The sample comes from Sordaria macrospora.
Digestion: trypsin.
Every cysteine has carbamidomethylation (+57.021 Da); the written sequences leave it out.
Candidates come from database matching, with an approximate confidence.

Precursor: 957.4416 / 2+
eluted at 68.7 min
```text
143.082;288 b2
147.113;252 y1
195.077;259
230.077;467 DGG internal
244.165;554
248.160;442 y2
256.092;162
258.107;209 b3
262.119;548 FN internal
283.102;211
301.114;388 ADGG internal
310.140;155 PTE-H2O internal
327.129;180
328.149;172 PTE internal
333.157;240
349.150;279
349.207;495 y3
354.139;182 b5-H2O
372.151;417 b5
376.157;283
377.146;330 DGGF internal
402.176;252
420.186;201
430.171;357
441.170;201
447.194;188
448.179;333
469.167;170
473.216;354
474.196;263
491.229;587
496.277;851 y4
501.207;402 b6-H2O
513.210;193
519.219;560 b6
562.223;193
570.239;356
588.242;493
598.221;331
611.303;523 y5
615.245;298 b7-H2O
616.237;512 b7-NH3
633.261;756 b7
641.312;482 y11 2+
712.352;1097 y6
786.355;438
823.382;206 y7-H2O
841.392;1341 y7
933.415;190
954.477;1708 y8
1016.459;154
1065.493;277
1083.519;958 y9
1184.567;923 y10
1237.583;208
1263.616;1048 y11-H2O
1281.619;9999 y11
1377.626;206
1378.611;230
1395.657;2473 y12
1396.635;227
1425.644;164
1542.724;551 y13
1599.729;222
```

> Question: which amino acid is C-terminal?
Lysine [K].

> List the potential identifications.
AADGGFNPTELETDFTTK
Certainty: very high
Lower-ranked matches: none in contention

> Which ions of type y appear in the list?
y1, y2, y3, y4, y5, y6, y7, y8, y9, y10, y11, y12 and y13.

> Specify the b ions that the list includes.
b2, b3, b5, b6 and b7.

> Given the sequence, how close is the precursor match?
The calculated m/z equals 957.4418; accordingly, the error equals -0.2 ppm.